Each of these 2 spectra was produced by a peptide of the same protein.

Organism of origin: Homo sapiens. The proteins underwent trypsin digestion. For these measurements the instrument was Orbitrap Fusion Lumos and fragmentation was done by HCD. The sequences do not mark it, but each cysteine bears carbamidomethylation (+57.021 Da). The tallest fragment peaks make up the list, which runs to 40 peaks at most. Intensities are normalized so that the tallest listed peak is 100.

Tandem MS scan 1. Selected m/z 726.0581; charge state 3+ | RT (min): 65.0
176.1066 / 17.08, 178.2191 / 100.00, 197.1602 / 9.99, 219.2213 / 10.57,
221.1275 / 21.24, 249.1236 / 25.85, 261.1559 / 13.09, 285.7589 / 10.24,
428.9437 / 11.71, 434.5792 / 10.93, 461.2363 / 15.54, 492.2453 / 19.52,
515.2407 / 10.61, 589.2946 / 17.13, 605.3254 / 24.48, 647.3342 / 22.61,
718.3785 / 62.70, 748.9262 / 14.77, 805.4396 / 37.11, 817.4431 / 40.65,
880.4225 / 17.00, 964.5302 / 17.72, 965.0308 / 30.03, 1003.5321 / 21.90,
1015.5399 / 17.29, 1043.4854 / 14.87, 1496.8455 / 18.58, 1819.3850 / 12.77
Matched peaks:
261.1559,y2
461.2363,y4
647.3342,y6
718.3785,y7
817.4431,y8
1496.8455,y13
748.9262,y13²⁺
964.5302,y17²⁺
249.1236,b2
1015.5399,b18²⁺
221.1275,a2
965.0308,y17²⁺ isotope
Sequences that fit:
  FTSDTKPIINK[+114.0429]VASVAENK	very strong, 99%

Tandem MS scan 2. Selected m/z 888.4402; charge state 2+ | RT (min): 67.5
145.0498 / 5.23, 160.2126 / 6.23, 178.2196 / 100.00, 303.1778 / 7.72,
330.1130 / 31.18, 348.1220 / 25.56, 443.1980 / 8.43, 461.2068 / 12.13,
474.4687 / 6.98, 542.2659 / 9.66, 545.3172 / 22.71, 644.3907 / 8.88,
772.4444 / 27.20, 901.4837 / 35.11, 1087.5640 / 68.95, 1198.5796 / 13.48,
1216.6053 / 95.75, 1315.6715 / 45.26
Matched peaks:
303.1778,y2
545.3172,y3
644.3907,y4
772.4444,y5
901.4837,y6
1087.5640,y7
1216.6053,y8
1315.6715,y9
348.1220,b3
461.2068,b4
330.1130,b3-H2O
443.1980,b4-H2O
542.2659,b5-H2O
Sequences that fit:
  ESMLVEWEQVK[+114.0429]QR	very strong, 99%

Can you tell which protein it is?
Nuclear pore complex protein Nup93 (NUP93, Q8N1F7).

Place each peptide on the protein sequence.
ESMLVEWEQVKQR (131-143), FTSDTKPIINKVASVAENK (601-619).

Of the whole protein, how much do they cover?
Sequence coverage: 32/819 residues, 4%.